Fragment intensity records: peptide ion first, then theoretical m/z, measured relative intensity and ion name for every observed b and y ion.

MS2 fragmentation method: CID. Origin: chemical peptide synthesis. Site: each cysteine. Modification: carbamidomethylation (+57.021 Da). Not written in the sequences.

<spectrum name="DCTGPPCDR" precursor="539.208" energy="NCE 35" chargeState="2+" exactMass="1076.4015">
<mz>644.282 701.304 802.351 276.065 434.134 377.113 547.229 481.695 401.679 322.645 903.297 450.177 290.146 175.119 628.240 788.270 351.155 274.118</mz>
<height>100.0 86.4 83.0 31.7 23.7 19.0 8.9 8.1 6.9 6.1 4.6 4.2 4.2 2.8 2.5 1.9 1.1 0.5</height>
<ann>"y5" "y6" "y7" "b2" "b4" "b3" "y4" "y8 2+" "y7 2+" "y5 2+" "b8" "y3" "y2" "y1" "b6" "b7" "y6 2+" "y4 2+"</ann>
</spectrum>

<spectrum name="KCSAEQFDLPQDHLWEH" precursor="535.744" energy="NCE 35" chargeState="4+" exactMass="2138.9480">
<mz>645.299 718.833 479.558 587.786 426.189 352.655 576.245 704.303 522.244 483.703 447.202 782.863 588.771 588.937 288.626 519.565 354.498 721.342 418.688 836.369 471.199 392.193 289.133 376.165 156.077 671.292 584.283 966.399 565.258 482.717 285.119 241.119 540.245 851.372 662.300 1079.483 847.384 361.174 557.259 292.645 322.147 835.386 926.418 224.105 1061.480 964.427 531.244 928.425 236.103 1006.434 1174.564 882.902 992.947</mz>
<height>100.0 97.6 30.2 26.1 21.9 20.4 20.4 16.4 14.7 12.6 8.5 5.7 4.4 4.4 3.8 3.8 2.9 2.5 2.5 2.3 2.3 2.3 2.2 2.2 2.1 2.1 1.5 1.4 1.3 1.3 1.2 1.0 0.9 0.8 0.8 0.4 0.4 0.4 0.4 0.3 0.3 0.3 0.2 0.2 0.2 0.2 0.2 0.1 0.1 0.1 0.1 0.1 0.1</height>
<ann>"y10 2+" "y11 2+" "y11 3+" "y9 2+" "b7 2+" "b6 2+" "b5" "b6" "y12 3+" "b8 2+" "b4" "y12 2+" "b10 2+" "y14 3+" "b5 2+" "b13 3+" "y8 3+" "y5" "y6 2+" "y6" "y3" "y9 3+" "b2" "b3" "y1" "y16 3+" "y4" "b8" "y13 3+" "y7 2+" "y2" "y5 3+" "b9 2+" "b7" "b16 3+" "b9" "y13 2+" "y5 2+" "b14 3+" "y4 2+" "y7 3+" "b14 2+" "y15 2+" "b4 2+" "y8" "y7" "y8 2+" "b15 2+" "y3 2+" "y16 2+" "y9" "y14 2+" "b16 2+"</ann>
</spectrum>

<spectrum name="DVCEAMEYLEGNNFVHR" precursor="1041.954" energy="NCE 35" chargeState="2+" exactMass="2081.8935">
<mz>843.422 972.465 1248.612 1085.549 1377.655 998.359 984.441 1508.695 575.213 934.906 835.296 1111.443 672.358 1240.486 558.315 786.401 1908.789 790.370 1579.732 411.246 706.253 854.891 754.851 312.178 1672.662 504.176 375.133 1708.775 1297.508 543.278 689.331 1525.593 624.810 1771.730 1411.550 1868.805 1967.874</mz>
<height>100.0 81.4 67.8 61.6 38.6 36.5 35.0 24.8 21.0 19.8 19.4 17.2 16.1 14.1 14.0 13.8 12.1 11.9 10.4 10.4 9.2 9.1 6.9 6.8 6.4 5.8 3.9 3.9 3.4 3.3 3.1 3.0 2.7 2.7 1.4 0.3 0.1</height>
<ann>"y7" "y8" "y10" "y9" "y11" "b8" "y16 2+" "y12" "b5" "y15 2+" "b7" "b9" "y5" "b10" "y4" "y6" "b16" "y13 2+" "y13" "y3" "b6" "y14 2+" "y12 2+" "y2" "b14" "b4" "b3" "y14" "b11" "y9 2+" "y11 2+" "b13" "y10 2+" "b15" "b12" "y15" "y16"</ann>
</spectrum>